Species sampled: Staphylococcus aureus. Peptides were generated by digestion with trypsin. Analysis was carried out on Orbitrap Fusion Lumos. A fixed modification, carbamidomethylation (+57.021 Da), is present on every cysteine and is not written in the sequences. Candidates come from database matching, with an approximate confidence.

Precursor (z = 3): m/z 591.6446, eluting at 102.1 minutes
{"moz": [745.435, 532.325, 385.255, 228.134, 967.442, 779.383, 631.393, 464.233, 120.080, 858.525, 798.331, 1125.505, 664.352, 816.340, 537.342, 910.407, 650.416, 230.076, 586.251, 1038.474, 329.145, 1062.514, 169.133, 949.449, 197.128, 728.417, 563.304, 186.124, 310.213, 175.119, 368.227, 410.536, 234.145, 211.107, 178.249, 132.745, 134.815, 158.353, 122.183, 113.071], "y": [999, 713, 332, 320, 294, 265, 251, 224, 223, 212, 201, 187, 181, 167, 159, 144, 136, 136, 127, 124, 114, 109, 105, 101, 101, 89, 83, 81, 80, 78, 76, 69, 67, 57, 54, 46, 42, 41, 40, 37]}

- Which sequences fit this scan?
  NDVQETEVINVFPIR (0.99)

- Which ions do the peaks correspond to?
  175.119: y1 | 385.255: y3 | 532.325: y4 | 631.393: y5 | 745.435: y6 | 858.525: y7 | 230.076: b2 | 329.145: b3 | 586.251: b5 | 816.340: b7 | 368.227: y3-NH3 | 728.417: y6-NH3 | 798.331: b7-H2O | 1125.505: b10-NH3 | 120.080: Imm-F
Looks chimeric with: LNIPVISAGMDTVTESK, 3+, precursor 592.31. Ions: 228.134: b2 | 234.145: y2 | 464.233: y4 | 537.342: b5 | 563.304: y5 | 664.352: y6 | 779.383: y7 | 967.442: y9 | 1038.474: y10